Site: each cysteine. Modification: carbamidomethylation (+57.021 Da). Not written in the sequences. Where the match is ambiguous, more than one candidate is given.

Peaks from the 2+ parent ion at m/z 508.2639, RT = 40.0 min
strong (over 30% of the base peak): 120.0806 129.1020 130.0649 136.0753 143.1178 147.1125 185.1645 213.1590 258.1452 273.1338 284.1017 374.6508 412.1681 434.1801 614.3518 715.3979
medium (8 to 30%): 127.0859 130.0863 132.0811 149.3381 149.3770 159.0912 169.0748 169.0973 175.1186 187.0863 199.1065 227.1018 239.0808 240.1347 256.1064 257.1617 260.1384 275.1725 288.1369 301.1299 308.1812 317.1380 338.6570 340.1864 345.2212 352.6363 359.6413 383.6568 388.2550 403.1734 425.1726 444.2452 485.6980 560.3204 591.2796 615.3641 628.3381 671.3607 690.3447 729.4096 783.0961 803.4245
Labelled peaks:
147.11 y(1)
275.17 y(2)
388.26 y(3)
614.35 y(5)
715.40 y(6)
301.13 b(2)
129.10 y(1)-H2O
130.09 y(1)-NH3
257.16 y(2)-H2O
258.15 y(2)-NH3
284.10 b(2)-NH3
273.13 a(2)
340.19 internal-PEL
159.09 immonium W
Peptide candidates:
- NWTPELQK | 99%
Modifications: none | Chemical formula: C46H70N12O14 | Calculated mass: 1014.5134 Da | Precursor error: -0.2 ppm | Share of listed intensity explained: 34% | Protein match: Calpain-7 (CAPN7, Q9Y6W3) | Protein positions: 496-503 | Organism: Homo sapiens

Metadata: Biological source: Homo sapiens. Conditions of this sample: strain: OSU-CLL; material: cells; treatment: alkyne-tagged analog 19; time: 2 h; extract: click-chemistry biotin azide streptavidin pull-down, tryptic digest. The proteins had been digested by trypsin. Note that the data were acquired on Orbitrap Fusion Lumos with HCD fragmentation.